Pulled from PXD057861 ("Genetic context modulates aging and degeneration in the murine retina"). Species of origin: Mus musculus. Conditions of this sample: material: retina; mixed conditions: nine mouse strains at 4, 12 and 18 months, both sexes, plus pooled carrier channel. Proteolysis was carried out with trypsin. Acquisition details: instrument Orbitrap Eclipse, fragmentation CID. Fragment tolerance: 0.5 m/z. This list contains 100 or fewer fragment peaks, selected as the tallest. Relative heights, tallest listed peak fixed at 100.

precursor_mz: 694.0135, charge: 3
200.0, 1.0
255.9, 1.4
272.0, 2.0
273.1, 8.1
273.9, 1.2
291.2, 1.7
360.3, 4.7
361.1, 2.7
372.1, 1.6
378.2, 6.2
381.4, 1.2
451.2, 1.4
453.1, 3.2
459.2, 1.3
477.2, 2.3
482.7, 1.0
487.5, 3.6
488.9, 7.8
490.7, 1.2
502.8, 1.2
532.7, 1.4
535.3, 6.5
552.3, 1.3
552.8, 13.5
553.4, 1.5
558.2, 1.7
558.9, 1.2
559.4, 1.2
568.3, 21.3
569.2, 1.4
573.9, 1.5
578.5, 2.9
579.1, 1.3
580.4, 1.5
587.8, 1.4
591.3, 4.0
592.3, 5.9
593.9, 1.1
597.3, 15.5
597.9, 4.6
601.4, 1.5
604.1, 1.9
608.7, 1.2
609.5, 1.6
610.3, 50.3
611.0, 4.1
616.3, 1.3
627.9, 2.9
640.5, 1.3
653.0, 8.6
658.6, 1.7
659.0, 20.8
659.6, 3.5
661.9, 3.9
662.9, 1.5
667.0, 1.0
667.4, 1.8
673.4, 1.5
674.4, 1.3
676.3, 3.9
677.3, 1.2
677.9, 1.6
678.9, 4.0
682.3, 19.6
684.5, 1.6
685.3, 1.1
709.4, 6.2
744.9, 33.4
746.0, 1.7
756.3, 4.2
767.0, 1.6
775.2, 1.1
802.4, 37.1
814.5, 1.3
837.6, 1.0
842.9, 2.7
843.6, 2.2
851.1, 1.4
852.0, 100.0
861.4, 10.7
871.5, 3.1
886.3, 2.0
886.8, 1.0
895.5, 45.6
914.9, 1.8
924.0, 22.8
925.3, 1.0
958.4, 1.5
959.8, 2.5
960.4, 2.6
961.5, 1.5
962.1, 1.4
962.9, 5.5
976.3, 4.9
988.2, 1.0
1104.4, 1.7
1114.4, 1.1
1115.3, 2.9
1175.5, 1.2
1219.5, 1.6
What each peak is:
m/z 378.2: y4
m/z 477.2: y5 +V
m/z 592.3: y6 +D
m/z 861.4: y9 +PTA
m/z 552.8: b9²⁺
m/z 610.3: b10²⁺ +D
m/z 659.0: b11²⁺ +P
m/z 709.4: b12²⁺ +T
m/z 744.9: b13²⁺ +A
m/z 802.4: b14²⁺ +D
m/z 852.0: b15²⁺ +V
m/z 895.5: b16²⁺ +S
m/z 924.0: b17²⁺ +G
m/z 273.1: y3-H2O
m/z 360.3: y4-H2O
m/z 842.9: b15-H2O²⁺
First choice: (+304.21)-RAQTGSAGADPTADVSGQS, 0.99
Calculated mass: 2079.0153 Da
Precursor mass error: +1.6 ppm
Cleavages seen: 9 of 18
Neutral mass: 2079.019 Da